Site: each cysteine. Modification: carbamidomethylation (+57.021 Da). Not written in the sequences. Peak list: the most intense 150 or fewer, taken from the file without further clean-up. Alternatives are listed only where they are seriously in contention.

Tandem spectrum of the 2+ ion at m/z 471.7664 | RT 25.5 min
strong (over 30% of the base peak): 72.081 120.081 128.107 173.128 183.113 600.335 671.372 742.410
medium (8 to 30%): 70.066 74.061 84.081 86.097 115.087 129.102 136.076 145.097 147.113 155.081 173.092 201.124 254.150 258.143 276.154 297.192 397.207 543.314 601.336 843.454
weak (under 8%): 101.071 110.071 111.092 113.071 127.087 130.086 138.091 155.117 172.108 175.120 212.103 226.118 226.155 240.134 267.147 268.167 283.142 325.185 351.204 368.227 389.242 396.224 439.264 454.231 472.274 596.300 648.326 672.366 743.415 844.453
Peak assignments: 147.113 y_1 +K, 276.154 y_2 +E, 389.242 y_3 +L, 543.314 y_5 +PG, 600.335 y_6 +G, 671.372 y_7 +A, 742.410 y_8 +A, 843.454 y_9 +T, 201.124 b_2 +VT, 129.102 y_1-H2O, 130.086 y_1-NH3, 258.143 y_2-H2O, 183.113 b_2-H2O, 254.150 b_3-H2O, 325.185 b_4-H2O, 173.128 a_2, 127.087 internal GP-CO, 145.097 internal TA-CO, 155.081 internal GP, 173.092 internal TA, 212.103 internal GPG, 226.118 internal AGP, 268.167 internal PGL, 283.142 internal AGPG, 397.207 internal PGLE, 70.066 Imm-P, 72.081 Imm-V, 74.061 Imm-T, 84.081 Imm-K-NH3, 86.097 Imm-L/I, 601.336 y_6+i, 743.415 y_8+i, 844.453 y_9+i
ID: VTAAGPGLEK, probability 99%
PTMs: none
Elemental formula: C41H71N11O14
Theoretical neutral mass: 941.5182 Da
Precursor mass error: +0.1 ppm
Matched intensity: 79%
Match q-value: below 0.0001
From protein: Uncharacterized protein (DPMN_118122, A0A9D4JN80)
Residues: 157-166
Organism: Dreissena polymorpha
Observed mass: 941.518 Da
Stretches of unproven order: P6-G7

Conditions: The sample originates from Dreissena polymorpha. Protein cleavage by trypsin. Instrument used: Q Exactive.